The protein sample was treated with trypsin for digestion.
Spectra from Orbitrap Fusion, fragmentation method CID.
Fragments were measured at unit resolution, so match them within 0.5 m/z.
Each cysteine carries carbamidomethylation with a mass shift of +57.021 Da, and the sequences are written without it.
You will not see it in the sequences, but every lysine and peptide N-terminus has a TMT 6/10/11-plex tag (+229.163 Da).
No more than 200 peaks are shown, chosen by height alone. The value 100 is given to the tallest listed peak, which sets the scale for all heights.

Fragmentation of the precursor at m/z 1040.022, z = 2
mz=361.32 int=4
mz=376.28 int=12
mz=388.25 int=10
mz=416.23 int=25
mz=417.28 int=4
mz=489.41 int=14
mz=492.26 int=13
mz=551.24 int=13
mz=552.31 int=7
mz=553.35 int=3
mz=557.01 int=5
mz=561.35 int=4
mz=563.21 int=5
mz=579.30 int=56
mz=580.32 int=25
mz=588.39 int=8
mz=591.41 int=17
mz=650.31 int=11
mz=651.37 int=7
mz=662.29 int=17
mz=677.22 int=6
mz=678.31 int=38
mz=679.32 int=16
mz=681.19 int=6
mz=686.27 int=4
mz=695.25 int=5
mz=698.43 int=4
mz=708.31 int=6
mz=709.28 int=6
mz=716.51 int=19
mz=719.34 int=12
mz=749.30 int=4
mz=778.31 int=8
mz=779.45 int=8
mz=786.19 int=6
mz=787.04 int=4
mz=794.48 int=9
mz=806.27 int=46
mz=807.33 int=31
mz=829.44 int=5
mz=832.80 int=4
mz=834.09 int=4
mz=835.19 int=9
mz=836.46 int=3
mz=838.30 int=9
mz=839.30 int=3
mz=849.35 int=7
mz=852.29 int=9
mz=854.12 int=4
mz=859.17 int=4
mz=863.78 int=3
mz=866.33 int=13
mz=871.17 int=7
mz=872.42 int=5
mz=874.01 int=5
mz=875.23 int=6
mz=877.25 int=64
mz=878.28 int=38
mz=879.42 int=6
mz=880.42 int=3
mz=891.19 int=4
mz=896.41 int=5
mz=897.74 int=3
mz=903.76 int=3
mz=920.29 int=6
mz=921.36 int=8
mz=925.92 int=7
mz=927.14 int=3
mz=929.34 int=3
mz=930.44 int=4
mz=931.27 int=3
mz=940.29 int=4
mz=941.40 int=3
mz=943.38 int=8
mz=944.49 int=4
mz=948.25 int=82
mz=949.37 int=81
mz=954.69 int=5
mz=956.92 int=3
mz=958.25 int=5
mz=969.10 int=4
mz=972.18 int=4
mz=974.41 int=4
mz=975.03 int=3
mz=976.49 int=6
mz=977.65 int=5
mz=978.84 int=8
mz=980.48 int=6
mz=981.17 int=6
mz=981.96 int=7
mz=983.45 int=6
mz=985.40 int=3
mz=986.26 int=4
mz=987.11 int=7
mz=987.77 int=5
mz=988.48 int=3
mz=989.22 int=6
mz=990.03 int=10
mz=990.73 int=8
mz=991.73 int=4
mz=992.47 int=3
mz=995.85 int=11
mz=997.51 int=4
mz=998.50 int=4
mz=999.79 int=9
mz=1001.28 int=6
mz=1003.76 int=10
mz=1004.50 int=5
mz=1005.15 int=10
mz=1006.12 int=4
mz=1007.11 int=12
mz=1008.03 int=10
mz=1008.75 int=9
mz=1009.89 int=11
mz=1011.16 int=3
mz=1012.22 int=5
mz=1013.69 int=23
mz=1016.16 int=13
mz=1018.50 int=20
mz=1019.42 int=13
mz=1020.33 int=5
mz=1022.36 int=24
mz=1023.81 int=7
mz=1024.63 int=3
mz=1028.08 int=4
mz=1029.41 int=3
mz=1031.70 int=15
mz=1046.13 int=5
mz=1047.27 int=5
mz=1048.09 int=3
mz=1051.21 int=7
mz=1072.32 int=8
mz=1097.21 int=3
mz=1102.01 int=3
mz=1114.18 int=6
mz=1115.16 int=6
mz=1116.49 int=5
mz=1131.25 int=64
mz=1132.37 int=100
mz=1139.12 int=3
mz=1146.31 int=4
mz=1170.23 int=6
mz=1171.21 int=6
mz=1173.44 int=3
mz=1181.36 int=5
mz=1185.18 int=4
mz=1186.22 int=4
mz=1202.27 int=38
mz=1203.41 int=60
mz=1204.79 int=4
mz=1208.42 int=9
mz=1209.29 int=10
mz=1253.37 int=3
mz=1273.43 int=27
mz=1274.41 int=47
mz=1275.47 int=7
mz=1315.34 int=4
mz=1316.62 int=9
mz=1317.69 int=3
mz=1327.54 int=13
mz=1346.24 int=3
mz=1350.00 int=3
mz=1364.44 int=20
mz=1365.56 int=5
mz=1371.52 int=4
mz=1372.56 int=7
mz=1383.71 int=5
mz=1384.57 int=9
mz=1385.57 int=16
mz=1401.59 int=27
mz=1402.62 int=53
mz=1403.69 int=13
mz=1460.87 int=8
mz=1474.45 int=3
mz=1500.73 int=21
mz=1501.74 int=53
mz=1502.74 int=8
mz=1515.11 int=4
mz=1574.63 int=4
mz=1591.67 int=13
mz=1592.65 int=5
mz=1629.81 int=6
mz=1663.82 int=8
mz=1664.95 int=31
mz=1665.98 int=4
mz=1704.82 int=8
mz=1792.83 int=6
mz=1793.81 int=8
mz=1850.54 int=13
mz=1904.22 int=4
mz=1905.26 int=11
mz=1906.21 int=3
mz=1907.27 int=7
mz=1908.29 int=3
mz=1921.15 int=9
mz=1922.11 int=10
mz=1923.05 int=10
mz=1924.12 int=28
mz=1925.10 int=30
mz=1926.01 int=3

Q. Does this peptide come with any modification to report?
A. None to report.

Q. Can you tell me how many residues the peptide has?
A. Length: 15 residues.

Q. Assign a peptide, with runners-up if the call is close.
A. GEYVQAAPYYEQYLR, 99%

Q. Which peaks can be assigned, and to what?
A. 388.25 (a(2)) | 416.23 (b(2)) | 417.28 (b(2) isotope) | 551.24 (a(3)) | 579.30 (y(4) or b(3)) | 650.31 (a(4)) | 678.31 (b(4)) | 679.32 (b(4) isotope) | 708.31 (y(5)) | 778.31 (a(5)) | 806.27 (b(5)) | 807.33 (b(5) isotope) | 849.35 (a(6)) | 877.25 (b(6)) | 878.28 (b(6) isotope) | 930.44 (b(7)-H2O) | 948.25 (b(7)) | 1131.25 (y(8)) | 1202.27 (y(9)) | 1208.42 (b(9)) | 1273.43 (y(10)) | 1371.52 (b(10)) | 1384.57 (y(11)-NH3) | 1401.59 (y(11)) | 1500.73 (y(12) or b(11)) | 1663.82 (y(13)) | 1792.83 (y(14)) | 1793.81 (y(14) isotope)

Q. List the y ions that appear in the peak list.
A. y5, y8, y9, y10, y11, y13 and y14.

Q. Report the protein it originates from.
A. Tetratricopeptide repeat protein 28 (TTC28, Q96AY4), residues 608 to 622.

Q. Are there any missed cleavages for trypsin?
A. Missed cleavages: none.